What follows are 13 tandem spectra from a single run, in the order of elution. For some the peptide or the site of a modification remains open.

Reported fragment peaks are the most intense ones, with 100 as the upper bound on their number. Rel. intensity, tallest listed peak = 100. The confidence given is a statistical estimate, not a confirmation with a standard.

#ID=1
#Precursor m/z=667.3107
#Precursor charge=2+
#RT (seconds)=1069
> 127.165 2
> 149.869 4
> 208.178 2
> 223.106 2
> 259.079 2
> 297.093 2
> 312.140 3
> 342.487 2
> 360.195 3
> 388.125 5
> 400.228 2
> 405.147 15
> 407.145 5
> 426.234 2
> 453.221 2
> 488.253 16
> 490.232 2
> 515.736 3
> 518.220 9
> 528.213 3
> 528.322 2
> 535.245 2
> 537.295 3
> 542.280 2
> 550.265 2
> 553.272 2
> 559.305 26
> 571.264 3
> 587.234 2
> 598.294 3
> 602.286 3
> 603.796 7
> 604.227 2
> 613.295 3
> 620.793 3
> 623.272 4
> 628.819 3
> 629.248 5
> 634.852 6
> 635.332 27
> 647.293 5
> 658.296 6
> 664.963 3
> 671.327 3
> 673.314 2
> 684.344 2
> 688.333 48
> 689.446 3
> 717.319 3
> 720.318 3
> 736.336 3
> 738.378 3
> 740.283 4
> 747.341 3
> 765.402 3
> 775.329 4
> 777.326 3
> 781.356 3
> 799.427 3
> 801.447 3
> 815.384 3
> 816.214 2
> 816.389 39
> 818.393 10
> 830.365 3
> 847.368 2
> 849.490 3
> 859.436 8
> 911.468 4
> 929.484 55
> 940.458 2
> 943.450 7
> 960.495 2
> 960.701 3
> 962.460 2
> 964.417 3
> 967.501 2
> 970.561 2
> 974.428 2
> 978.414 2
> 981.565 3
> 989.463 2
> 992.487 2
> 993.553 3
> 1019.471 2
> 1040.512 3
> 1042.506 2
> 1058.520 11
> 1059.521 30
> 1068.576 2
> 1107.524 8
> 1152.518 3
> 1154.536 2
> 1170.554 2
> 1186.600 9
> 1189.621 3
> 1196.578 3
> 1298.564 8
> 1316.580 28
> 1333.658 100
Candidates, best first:
1. M[+15.9949]QELQEAQNAR	high, 99%
Modifications: oxidation on M1
Calculated monoisotopic mass: 1332.6092 Da
Precursor mass error: -1.8 ppm
Matched intensity: 38%
Cleavages seen: 8 of 10
Protein match: Tight junction protein 2 (TJP2, Q9UDY2)
Matched peaks: 929.484 (y8) | 688.333 (y6) | 816.389 (y7) | 559.305 (y5) | 488.253 (y4) | 405.147 (b3) | 1058.520 (y9) | 1186.600 (y10) | 518.220 (b4) | 658.296 (p-H2O 2+) | 629.248 (b5-NH3) | 388.125 (b3-NH3) | 775.329 (b6) | 911.468 (y8-H2O) | 1040.512 (y9-H2O) | 360.195 (y3) | 490.232 (a4) | 259.079 (b2-NH3) | 974.428 (b8)

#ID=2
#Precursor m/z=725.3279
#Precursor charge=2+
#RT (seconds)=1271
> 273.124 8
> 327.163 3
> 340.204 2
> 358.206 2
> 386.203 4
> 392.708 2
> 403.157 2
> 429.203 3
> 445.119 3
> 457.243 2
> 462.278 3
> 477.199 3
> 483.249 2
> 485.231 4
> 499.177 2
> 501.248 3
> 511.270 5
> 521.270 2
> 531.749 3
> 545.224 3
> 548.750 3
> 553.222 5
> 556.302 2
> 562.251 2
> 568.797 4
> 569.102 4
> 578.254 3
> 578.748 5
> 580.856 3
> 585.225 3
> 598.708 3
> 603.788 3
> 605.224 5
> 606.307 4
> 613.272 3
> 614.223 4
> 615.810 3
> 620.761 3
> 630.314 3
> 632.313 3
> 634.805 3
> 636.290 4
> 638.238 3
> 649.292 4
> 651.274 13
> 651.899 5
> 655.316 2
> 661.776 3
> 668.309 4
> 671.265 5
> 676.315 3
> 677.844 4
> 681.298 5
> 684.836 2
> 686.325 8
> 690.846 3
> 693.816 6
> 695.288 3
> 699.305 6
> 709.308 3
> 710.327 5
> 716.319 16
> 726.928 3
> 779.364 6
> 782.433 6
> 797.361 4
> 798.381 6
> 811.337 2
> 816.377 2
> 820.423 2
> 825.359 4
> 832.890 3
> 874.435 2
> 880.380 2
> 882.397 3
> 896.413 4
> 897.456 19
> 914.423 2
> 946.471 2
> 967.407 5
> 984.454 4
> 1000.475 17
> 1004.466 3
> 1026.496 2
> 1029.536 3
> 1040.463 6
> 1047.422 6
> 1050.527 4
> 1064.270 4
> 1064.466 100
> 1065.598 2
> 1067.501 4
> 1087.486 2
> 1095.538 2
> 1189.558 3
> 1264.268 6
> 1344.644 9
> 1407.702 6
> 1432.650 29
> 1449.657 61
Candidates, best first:
1. QGSIPSTQEM[+15.9949]EAR	fairly high, 90%
Modifications: oxidation on M10
Calculated monoisotopic mass: 1448.6566 Da
Precursor mass error: -10.6 ppm
Matched intensity: 35%
Cleavages seen: 4 of 12
Protein match: Abscission/NoCut checkpoint regulator (ZFYVE19, Q96K21)
Matched peaks: 1064.466 (y9) | 1449.657 (p) | 716.319 (p-H2O 2+) | 651.274 (y5) | 967.407 (y8) | 386.203 (b4) | 483.249 (b5) | 816.377 (y7-CH4SO) | 880.380 (y7) | 358.206 (a4)

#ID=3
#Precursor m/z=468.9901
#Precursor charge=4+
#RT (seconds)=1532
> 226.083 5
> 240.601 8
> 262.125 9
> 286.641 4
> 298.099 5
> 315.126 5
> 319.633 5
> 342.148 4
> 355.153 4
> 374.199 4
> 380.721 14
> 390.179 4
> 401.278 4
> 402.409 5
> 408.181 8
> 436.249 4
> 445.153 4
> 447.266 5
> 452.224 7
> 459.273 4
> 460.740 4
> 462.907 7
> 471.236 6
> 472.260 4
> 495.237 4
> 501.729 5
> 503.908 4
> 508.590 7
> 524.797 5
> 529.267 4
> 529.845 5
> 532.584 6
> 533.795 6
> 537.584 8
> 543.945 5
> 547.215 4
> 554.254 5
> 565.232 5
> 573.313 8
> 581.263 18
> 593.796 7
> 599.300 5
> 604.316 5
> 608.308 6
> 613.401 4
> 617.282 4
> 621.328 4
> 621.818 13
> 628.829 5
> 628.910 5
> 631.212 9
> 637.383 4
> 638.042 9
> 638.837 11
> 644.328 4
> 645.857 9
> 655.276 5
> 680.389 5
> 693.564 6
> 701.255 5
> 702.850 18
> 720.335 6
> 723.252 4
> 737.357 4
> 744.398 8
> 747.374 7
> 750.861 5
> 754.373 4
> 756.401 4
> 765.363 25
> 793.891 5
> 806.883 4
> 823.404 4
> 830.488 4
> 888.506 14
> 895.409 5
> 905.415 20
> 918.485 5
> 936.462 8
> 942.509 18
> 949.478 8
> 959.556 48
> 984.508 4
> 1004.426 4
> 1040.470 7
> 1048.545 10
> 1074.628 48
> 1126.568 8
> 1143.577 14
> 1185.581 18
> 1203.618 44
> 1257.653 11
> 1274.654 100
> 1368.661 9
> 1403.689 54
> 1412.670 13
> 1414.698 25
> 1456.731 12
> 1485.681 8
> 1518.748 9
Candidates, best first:
1. QVQNEAEDAKFRQPGR	fairly high, 90%
Modifications: none
Calculated monoisotopic mass: 1871.9238 Da
Precursor mass error: +4.0 ppm
Matched intensity: 37%
Cleavages seen: 7 of 15
Protein match: Isoform long of Serine protease inhibitor Kazal-type 5 (SPINK5, Q9NQ38-3)
Matched peaks: 1274.654 (y11) | 1403.689 (y12) | 959.556 (y8) | 1203.618 (y10) | 942.509 (y8-NH3) | 581.263 (b5-H2O) | 888.506 (y7) | 380.721 (y6 2+) | 1257.653 (y11-NH3) | 452.224 (b4-H2O) | 593.796 (y10-NH3 2+) | 628.829 (y11-H2O 2+) | 750.861 (y13-NH3 2+) | 315.126 (internal NEA) | 445.153 (internal EAED) | 823.404 (y14 2+) | 436.249 (y7-NH3 2+)

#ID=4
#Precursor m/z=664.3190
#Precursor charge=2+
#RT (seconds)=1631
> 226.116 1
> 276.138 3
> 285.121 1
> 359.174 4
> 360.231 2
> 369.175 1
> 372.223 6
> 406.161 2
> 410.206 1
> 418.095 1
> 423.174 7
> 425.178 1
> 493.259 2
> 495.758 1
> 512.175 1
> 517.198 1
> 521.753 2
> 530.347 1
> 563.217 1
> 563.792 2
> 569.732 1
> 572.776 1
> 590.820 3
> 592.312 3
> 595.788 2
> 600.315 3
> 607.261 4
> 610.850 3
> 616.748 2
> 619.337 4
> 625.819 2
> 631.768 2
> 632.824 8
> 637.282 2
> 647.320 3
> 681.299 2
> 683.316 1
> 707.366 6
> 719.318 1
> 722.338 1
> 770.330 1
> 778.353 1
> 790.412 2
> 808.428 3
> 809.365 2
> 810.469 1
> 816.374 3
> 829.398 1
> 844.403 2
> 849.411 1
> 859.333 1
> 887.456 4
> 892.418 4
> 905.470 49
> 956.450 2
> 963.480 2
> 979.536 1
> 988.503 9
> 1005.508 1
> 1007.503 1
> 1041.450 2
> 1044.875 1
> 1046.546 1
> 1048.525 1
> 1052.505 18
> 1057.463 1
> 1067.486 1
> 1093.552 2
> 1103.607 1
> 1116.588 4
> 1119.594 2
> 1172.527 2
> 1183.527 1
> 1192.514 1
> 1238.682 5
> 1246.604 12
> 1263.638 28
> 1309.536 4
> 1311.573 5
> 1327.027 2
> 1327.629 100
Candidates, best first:
1. M[+15.9949]KM[+15.9949]PTFSTPGAK	fairly high, 90%
Modifications: oxidation on M1 and oxidation on M3
Calculated monoisotopic mass: 1326.6312 Da
Precursor mass error: -5.8 ppm
Matched intensity: 56%
Cleavages seen: 5 of 11
Protein match: Neuroblast differentiation-associated protein AHNAK (AHNAK, Q09666)
Matched peaks: 1327.629 (p) | 905.470 (y9) | 1052.505 (y10) | 988.503 (y10-CH4SO) | 423.174 (b3) | 372.223 (y4) | 707.366 (y7) | 359.174 (b3-CH4SO) | 887.456 (y9-H2O) | 892.418 (b8-CH4SO) | 808.428 (y8) | 276.138 (b2) | 790.412 (y8-H2O) | 226.116 (internal PGA)

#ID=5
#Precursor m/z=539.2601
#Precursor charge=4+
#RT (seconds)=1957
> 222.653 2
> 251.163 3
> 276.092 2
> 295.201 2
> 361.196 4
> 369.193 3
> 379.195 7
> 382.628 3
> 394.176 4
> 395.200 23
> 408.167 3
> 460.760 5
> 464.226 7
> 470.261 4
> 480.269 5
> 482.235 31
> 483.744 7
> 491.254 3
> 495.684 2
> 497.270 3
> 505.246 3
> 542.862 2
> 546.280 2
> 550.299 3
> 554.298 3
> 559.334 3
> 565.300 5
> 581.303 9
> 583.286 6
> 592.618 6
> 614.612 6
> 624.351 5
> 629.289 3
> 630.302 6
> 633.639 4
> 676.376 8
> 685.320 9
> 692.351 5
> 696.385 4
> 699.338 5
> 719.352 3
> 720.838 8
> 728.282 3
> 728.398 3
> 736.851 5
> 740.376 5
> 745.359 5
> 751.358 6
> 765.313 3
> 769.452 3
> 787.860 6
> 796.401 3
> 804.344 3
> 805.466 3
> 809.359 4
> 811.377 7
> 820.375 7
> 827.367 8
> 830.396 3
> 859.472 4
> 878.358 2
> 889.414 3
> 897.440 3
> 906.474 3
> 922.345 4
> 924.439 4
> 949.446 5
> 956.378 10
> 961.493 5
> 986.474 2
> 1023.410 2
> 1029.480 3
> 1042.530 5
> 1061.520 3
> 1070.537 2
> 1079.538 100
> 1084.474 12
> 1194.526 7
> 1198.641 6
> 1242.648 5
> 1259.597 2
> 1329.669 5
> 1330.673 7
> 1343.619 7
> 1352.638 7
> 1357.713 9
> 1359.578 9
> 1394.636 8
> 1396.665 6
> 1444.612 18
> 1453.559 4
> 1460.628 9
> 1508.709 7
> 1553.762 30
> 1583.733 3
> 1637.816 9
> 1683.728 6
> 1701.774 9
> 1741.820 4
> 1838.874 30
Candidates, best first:
1. TTIHQLTM[+15.9949]QKEEDTSGYR	high, 99%
Modifications: oxidation on M8
Calculated monoisotopic mass: 2153.0059 Da
Precursor mass error: +2.5 ppm
Matched intensity: 25%
Cleavages seen: 10 of 17
Protein match: Desmoplakin (DSP, P15924)
Matched peaks: 482.235 (y4) | 395.200 (y3) | 1084.474 (y9) | 956.378 (y8) | 1460.628 (y12) | 1701.774 (y14) | 1359.578 (y11) | 581.303 (b5) | 827.367 (y7) | 676.376 (b6-H2O) | 1194.526 (y10-H2O) | 464.226 (y4-H2O) | 1198.641 (b10) | 583.286 (y5) | 1042.530 (a9) | 1741.820 (b15-H2O) | 505.246 (internal TM[+15.9949]QK) | 1070.537 (b9)

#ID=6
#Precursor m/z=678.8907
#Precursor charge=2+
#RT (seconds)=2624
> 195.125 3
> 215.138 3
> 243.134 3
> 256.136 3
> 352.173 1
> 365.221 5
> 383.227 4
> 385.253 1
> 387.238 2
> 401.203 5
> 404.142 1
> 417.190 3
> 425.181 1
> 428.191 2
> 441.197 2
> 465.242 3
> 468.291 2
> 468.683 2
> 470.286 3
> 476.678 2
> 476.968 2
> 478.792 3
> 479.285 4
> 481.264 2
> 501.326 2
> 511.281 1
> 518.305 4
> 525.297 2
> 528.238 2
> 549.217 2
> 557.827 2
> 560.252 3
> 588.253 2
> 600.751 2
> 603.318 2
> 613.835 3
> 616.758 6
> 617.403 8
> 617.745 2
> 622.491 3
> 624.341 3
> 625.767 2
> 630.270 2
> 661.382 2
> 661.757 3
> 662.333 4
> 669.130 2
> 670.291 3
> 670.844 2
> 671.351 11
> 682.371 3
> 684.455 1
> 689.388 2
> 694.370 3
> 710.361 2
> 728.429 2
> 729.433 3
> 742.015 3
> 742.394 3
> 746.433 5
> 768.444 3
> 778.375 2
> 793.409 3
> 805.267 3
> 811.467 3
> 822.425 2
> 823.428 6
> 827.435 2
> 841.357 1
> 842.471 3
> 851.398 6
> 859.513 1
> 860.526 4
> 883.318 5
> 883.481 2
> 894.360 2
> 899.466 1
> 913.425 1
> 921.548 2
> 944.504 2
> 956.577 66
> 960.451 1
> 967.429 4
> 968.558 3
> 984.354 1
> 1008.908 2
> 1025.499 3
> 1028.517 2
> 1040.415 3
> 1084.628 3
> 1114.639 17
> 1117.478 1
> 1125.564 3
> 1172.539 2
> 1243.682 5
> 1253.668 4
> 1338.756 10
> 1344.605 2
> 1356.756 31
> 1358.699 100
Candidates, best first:
1. IEGTPLETIQKK	high, 99%
Modifications: none
Calculated monoisotopic mass: 1355.7660 Da
Precursor mass error: +0.6 ppm
Matched intensity: 27%
Cleavages seen: 6 of 11
Protein match: NADH dehydrogenase [ubiquinone] 1 beta subcomplex subunit 3 (NDUFB3, O43676)
Matched peaks: 956.577 (y8) | 1114.639 (y10) | 617.403 (y5) | 823.428 (b8-H2O) | 1243.682 (y11) | 746.433 (y6) | 401.203 (b4) | 215.138 (a2) | 478.792 (y8 2+) | 470.286 (y8-NH3 2+) | 613.835 (y11-NH3 2+) | 243.134 (b2) | 557.827 (y10 2+) | 728.429 (y6-H2O) | 859.513 (y7) | 385.253 (y3-H2O)

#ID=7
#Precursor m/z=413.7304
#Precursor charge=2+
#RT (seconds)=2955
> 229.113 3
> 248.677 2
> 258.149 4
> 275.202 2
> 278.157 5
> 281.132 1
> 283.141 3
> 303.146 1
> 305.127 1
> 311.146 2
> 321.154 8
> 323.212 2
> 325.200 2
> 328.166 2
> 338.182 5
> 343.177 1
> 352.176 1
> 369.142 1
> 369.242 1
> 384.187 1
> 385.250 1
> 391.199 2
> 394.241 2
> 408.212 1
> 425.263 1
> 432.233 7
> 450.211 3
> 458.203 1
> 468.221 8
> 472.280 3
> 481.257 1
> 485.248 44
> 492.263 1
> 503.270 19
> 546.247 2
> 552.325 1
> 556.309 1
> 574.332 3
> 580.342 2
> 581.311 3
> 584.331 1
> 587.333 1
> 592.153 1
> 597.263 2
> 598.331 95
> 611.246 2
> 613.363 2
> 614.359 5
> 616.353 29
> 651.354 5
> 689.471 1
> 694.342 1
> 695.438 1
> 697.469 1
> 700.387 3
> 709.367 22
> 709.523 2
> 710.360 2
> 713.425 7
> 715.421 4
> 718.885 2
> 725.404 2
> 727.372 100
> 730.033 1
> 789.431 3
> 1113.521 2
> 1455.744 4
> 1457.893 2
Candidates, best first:
1. [-17.0265]-QVLAWAR	fairly high, 90%
Modifications: cyclisation to pyroglutamate on the N-terminus
Calculated monoisotopic mass: 825.4497 Da
Precursor mass error: -4.2 ppm
Matched intensity: 13%
Cleavages seen: 5 of 6
Protein match: Envoplakin (EVPL, Q92817)
Matched peaks: 616.353 (y5) | 503.270 (y4) | 432.233 (y3) | 715.421 (y6) | 581.311 (b5)

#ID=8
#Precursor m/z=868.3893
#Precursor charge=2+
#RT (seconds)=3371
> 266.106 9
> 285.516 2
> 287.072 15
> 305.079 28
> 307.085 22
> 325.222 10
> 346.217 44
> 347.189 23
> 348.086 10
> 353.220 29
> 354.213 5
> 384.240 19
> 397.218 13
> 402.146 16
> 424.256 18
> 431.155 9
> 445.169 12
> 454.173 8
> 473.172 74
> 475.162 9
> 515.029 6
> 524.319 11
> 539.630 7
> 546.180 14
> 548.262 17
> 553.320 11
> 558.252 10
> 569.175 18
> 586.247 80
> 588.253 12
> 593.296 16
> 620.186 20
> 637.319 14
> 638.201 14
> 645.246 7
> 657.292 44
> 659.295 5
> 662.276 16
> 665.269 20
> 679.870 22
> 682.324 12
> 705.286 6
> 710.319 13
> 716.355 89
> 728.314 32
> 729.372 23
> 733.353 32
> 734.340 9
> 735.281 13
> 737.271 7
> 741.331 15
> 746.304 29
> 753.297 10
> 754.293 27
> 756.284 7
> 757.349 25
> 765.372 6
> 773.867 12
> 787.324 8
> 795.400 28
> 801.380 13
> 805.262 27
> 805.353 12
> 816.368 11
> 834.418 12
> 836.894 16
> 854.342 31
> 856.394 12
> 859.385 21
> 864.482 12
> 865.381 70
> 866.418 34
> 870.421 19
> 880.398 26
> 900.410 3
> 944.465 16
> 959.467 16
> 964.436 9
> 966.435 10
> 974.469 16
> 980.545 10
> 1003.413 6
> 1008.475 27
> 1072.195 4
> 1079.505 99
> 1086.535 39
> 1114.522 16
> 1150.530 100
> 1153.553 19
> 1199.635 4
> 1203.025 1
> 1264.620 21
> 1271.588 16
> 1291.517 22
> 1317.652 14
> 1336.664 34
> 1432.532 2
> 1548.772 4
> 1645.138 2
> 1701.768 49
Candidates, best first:
1. [+42.0106]-M[+15.9949]DPALAAQM[+15.9949]SEAVAEK	high, 99%
Modifications: acetylation on the N-terminus, oxidation on M1 and oxidation on M9
Calculated monoisotopic mass: 1734.7804 Da
Precursor mass error: -9.4 ppm
Matched intensity: 41%
Cleavages seen: 9 of 15
Protein match: StAR-related lipid transfer protein 5 (STARD5, Q9NSY2)
Matched peaks: 1150.530 (y11) | 1079.505 (y10) | 716.355 (y14 2+) | 586.247 (b5) | 473.172 (b4) | 657.292 (b6) | 1086.535 (y11-CH4SO) | 733.353 (y7) | 728.314 (b7) | 305.079 (b2) | 1008.475 (y9) | 880.398 (y8) | 347.189 (y3) | 859.385 (p-H2O 2+) | 944.465 (y9-CH4SO) | 287.072 (b2-H2O) | 1317.652 (y13-NH3) | 710.319 (b7-H2O) | 445.169 (a4) | 773.867 (y15 2+) | 856.394 (b8) | 558.252 (a5) | 1003.413 (b9) | 765.372 (y15-NH3 2+)

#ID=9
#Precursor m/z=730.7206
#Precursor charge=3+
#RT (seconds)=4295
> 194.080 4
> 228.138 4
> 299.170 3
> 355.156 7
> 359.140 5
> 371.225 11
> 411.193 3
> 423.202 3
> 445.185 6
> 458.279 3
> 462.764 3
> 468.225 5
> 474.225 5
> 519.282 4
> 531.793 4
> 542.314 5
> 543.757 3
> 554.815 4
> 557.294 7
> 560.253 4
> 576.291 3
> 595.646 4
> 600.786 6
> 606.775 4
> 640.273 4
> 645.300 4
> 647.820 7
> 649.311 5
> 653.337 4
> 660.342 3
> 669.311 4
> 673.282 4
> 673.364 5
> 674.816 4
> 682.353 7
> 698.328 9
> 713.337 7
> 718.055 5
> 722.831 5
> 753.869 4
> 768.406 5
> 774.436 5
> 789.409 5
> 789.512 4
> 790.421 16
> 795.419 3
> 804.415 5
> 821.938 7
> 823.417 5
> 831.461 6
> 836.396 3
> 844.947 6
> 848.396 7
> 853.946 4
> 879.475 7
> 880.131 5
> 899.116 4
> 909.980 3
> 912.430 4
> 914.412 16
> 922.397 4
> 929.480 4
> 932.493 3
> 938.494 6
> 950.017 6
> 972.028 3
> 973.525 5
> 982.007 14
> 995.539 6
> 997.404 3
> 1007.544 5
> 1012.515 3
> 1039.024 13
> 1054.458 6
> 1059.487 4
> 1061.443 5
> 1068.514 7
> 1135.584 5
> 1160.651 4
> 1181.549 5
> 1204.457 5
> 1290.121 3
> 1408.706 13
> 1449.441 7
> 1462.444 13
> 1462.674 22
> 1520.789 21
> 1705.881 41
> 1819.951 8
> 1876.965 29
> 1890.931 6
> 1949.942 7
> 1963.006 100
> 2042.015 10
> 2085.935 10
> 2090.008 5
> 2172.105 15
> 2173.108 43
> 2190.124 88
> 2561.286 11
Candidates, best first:
1. LNSGLGQLILKEEM[+15.9949]EKESR	high, 99%
Modifications: oxidation on M14
Calculated monoisotopic mass: 2189.1362 Da
Precursor mass error: +1.7 ppm
Matched intensity: 38%
Cleavages seen: 9 of 18
Protein match: Actin-binding LIM protein 1 (ABLIM1, O14639)
Matched peaks: 1963.006 (y17) | 2190.124 (p) | 1705.881 (y14) | 1520.789 (y12) | 982.007 (y17 2+) | 1039.024 (y18 2+) | 371.225 (internal LKE) | 355.156 (b4-NH3) | 647.820 (y10 2+) | 938.494 (y16 2+) | 1181.549 (y9) | 653.337 (b7-NH3) | 519.282 (y4) | 228.138 (b2) | 929.480 (y16-H2O 2+) | 909.980 (y15 2+) | 299.170 (internal LGQ)

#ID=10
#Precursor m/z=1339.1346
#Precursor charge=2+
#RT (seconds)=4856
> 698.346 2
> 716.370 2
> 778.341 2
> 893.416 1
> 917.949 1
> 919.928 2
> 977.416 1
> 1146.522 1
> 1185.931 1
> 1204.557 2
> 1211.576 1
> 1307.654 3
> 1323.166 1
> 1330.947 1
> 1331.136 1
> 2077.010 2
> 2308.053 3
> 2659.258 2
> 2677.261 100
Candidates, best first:
1. QQLPTFLQQM[+15.9949]QNPDTLSAM[+15.9949]SNPR	low, 60%
Matched peaks: 2677.261 (p) | 2308.053 (y20) | 698.346 (b6-NH3) | 778.341 (y7) | 1204.557 (y11)

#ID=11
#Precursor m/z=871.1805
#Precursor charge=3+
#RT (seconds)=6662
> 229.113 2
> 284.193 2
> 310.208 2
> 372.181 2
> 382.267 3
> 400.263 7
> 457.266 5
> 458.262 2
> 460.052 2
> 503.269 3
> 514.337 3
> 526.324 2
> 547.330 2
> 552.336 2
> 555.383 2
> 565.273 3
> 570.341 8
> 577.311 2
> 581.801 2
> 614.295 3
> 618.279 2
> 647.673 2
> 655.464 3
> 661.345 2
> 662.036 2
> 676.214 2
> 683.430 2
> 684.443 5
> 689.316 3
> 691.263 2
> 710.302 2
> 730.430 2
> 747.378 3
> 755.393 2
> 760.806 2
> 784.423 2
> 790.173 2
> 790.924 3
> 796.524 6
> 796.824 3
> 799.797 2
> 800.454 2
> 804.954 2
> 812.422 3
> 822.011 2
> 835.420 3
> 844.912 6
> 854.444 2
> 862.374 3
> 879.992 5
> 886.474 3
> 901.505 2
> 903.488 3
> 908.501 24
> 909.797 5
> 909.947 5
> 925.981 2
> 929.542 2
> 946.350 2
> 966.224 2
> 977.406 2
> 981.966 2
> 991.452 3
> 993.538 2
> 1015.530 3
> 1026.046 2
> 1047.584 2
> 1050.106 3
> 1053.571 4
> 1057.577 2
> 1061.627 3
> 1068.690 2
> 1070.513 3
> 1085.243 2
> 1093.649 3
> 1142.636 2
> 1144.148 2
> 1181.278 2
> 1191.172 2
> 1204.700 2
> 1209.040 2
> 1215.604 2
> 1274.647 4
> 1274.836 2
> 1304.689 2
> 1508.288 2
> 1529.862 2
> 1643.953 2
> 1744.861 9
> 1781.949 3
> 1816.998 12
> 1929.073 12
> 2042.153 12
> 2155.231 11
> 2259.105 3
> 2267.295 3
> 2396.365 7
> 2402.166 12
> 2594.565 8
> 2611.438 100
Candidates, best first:
1. ITLELLIGNNPEVGKGTHVIIPVGK	fairly high, 90%
Modifications: none
Calculated monoisotopic mass: 2610.5109 Da
Precursor mass error: +3.4 ppm
Matched intensity: 25%
Cleavages seen: 11 of 24
Protein match: Protein-glutamine gamma-glutamyltransferase K (TGM1, P22735)
Matched peaks: 908.501 (y18 2+) | 1929.073 (y19) | 2042.153 (y20) | 2155.231 (y21) | 570.341 (b5) | 400.263 (y4) | 796.524 (b7) | 457.266 (b4) | 879.992 (y17 2+) | 2267.295 (y22-NH3) | 1050.106 (b20 2+) | 683.430 (b6) | 1204.700 (b23 2+) | 993.538 (b19 2+) | 552.336 (b5-H2O) | 1142.636 (y22 2+) | 799.797 (y23 3+) | 310.208 (b3-H2O) | 284.193 (internal LIG)

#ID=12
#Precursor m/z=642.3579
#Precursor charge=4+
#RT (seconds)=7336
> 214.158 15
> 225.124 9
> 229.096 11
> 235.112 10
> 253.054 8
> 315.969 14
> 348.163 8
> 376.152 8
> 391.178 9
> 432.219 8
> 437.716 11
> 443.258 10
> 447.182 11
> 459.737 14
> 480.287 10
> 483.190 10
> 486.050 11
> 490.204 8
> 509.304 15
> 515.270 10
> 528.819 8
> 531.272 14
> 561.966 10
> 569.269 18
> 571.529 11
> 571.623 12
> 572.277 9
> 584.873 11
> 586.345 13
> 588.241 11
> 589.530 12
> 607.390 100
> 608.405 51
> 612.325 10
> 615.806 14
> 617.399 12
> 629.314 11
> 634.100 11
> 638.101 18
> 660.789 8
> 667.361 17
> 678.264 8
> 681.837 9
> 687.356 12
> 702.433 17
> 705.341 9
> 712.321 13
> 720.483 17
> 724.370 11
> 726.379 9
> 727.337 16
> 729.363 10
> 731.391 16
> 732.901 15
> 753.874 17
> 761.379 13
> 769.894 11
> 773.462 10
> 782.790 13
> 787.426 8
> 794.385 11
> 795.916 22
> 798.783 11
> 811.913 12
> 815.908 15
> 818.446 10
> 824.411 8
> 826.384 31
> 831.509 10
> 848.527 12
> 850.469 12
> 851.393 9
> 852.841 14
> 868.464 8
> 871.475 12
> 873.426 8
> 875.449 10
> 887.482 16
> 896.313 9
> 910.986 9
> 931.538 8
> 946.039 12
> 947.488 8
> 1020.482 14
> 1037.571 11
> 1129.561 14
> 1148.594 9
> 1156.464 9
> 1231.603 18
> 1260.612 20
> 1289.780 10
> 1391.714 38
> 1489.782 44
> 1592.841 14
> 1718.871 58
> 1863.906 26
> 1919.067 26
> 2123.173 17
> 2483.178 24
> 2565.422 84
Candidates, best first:
1. KDSLSVNEFKELVTQQLPHLLK	high, 99%
Modifications: none
Calculated monoisotopic mass: 2565.4166 Da
Precursor mass error: -5.5 ppm
Matched intensity: 29%
Cleavages seen: 11 of 21
Protein match: Protein S100-A13 (S100A13, Q99584)
Matched peaks: 607.390 (y5) | 1718.871 (b15) | 1489.782 (b13) | 1919.067 (y16-H2O) | 795.916 (b14 2+) | 1260.612 (b11-NH3) | 638.101 (p-NH3 4+) | 2123.173 (y18) | 720.483 (y6) | 531.272 (b5) | 1020.482 (b9) | 687.356 (b12-NH3 2+) | 848.527 (y7) | 831.509 (y7-NH3) | 480.287 (y8-NH3 2+) | 612.325 (b6-H2O) | 1289.780 (y11) | 1148.594 (b10) | 726.379 (b7-H2O) | 873.426 (b8)

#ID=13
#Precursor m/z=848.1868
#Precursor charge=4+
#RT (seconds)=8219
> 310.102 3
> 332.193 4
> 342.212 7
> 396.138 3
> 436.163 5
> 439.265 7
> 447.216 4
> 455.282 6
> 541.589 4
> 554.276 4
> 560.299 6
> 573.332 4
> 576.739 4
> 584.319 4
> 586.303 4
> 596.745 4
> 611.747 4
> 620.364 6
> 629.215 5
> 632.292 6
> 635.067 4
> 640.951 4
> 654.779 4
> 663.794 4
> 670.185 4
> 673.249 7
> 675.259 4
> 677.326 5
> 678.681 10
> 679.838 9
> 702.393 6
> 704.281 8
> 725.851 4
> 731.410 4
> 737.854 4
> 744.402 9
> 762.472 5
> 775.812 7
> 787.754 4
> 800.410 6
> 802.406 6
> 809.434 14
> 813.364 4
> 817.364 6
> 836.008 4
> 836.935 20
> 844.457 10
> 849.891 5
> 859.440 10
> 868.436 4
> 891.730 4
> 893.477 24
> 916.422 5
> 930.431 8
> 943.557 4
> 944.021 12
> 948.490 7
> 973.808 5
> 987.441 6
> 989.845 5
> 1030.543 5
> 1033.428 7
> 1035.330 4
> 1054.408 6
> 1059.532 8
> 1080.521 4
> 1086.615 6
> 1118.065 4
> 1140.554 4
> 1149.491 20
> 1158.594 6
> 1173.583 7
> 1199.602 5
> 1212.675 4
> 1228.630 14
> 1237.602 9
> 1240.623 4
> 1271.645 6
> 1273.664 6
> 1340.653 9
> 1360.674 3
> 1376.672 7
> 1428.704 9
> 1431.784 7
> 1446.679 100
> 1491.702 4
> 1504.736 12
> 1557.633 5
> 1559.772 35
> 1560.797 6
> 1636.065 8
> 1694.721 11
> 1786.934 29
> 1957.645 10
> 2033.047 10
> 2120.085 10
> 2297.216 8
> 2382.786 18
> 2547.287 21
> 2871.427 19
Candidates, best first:
1. VLELPYQGEELSM[+15.9949]VILLPDDIEDESTGLKK	fairly high, 90%
Modifications: oxidation on M13
Calculated monoisotopic mass: 3388.7211 Da
Precursor mass error: -0.9 ppm
Matched intensity: 31%
Cleavages seen: 9 of 29
Protein match: Leukocyte elastase inhibitor (SERPINB1, P30740)
Matched peaks: 1446.679 (y13) | 1559.772 (y14) | 893.477 (y16 2+) | 2547.287 (y23) | 836.935 (y15 2+) | 859.440 (y8-H2O) | 1428.704 (y13-H2O) | 1340.653 (b12-H2O) | 2297.216 (y21-CH4SO) | 1271.645 (b11) | 560.299 (y10 2+) | 455.282 (b4) | 787.754 (y21 3+) | 1140.554 (b10-H2O)

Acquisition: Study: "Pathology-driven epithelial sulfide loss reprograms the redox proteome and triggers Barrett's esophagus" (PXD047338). Source species: Homo sapiens. Sample details: material: esophageal biopsy. Digestion enzyme: trypsin. Mass spectrometer used: timsTOF Pro 2.